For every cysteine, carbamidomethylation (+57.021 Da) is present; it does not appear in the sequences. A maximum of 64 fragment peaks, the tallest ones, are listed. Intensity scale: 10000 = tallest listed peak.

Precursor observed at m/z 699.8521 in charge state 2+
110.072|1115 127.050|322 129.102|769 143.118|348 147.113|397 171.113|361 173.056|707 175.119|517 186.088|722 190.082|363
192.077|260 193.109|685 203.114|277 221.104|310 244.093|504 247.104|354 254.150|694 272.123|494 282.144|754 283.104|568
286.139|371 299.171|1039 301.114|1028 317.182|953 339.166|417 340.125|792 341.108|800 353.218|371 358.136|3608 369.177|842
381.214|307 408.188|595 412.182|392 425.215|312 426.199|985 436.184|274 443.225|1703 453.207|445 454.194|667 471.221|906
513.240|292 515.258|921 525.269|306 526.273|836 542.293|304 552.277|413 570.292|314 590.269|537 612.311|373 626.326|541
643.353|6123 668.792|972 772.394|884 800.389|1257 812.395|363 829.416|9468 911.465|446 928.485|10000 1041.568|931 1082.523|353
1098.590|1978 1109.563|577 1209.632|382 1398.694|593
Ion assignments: 147.113 is y1 +K | 317.182 is y3 +P[+15.9949]G | 643.353 is y6 +P[+15.9949]GR | 772.394 is y7 +E | 829.416 is y8 +G | 928.485 is y9 +V | 1041.568 is y10 +I | 1098.590 is y11 +G | 173.056 is b2 +GD | 301.114 is b3 +Q | 358.136 is b4 +G | 471.221 is b5 +I | 570.292 is b6 +V | 1082.523 is b11 | 129.102 is y1-H2O | 299.171 is y3-H2O | 626.326 is y6-NH3 | 812.395 is y8-NH3 | 911.465 is y9-NH3 | 1209.632 is y12-NH3 | 283.104 is b3-H2O | 340.125 is b4-H2O | 341.108 is b4-NH3 | 453.207 is b5-H2O | 454.194 is b5-NH3 | 552.277 is b6-H2O | 443.225 is a5 | 542.293 is a6 | 1398.694 is precursor | 143.118 is int. GI-CO | 171.113 is int. GI | 186.088 is int. QG | 244.093 is int. DQ | 286.139 is int. VGE
Top candidate: GDQGIVGEP[+15.9949]GRP[+15.9949]GK
Posterior probability: 70%
Alternative assignments: none of these (confidence 30%)

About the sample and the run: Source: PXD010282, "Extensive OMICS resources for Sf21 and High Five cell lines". The study covers Spodoptera frugiperda and Trichoplusia ni. Experimental condition: strain: Sf21; material: cells; extract: tryptic peptides, high pH reversed-phase prefractionated; method: MaxQuant Andromeda peak list, HCD FTMS. Peptides were generated by digestion with trypsin. Fragment peaks have been charge-reduced to 1+ wherever their charge could be determined.